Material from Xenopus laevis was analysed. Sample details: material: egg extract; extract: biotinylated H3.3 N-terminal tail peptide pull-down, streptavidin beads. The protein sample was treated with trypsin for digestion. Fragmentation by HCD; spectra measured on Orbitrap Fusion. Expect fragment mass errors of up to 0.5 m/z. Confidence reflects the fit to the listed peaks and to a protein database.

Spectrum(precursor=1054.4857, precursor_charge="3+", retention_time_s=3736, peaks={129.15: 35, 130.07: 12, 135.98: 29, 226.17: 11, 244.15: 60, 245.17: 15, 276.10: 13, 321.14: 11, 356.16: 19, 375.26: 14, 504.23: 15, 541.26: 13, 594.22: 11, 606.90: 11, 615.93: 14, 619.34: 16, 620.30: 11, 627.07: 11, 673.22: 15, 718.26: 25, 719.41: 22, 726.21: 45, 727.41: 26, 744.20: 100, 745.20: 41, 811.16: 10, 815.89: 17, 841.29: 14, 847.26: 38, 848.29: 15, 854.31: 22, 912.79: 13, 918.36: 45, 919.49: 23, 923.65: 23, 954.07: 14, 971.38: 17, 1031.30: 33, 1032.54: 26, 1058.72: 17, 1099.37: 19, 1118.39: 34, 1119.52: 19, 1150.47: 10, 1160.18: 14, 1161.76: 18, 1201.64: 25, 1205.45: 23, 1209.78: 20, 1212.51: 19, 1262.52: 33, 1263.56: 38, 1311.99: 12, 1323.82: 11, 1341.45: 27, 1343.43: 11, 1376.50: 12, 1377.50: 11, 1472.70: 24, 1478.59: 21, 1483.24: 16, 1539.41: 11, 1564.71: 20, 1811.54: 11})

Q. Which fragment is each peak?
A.
* 276.10 = y2
* 375.26 = y3
* 504.23 = y4
* 619.34 = y5
* 718.26 = y6
* 847.26 = y7
* 918.36 = y8
* 1031.30 = y9
* 1118.39 = y10
* 1205.45 = y11
* 1262.52 = y12
* 1376.50 = y13
* 1564.71 = y15
* 1209.78 = y22++
* 673.22 = b6
* 744.20 = b7
* 841.29 = b8
* 1099.37 = b10
* 1212.51 = b11
* 606.90 = b11++
* 1341.45 = b12
* 726.21 = b7-H2O
* 244.15 = b4++ or b2
* 1263.56 = b24-NH3++ or b24-H2O++
* 745.20 = b7 isotope
* 848.29 = y7 isotope
* 919.49 = y8 isotope
* 1119.52 = y10 isotope
* 1377.50 = y13 isotope

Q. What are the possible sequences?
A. {"KDNEDAAPEELEQQSTNGSSLAEVDEVTR": "99%"}

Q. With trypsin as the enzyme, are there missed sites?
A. Yes; the enzyme missed 1, after K1.

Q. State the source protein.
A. ATP-binding cassette sub-family F member 2 (abcf2.S, A0A8J0SYL0), residues 25 to 53 (shared; other genes: 1).

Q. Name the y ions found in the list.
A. y2, y3, y4, y5, y6, y7, y8, y9, y10, y11, y12, y13, y15 and y22.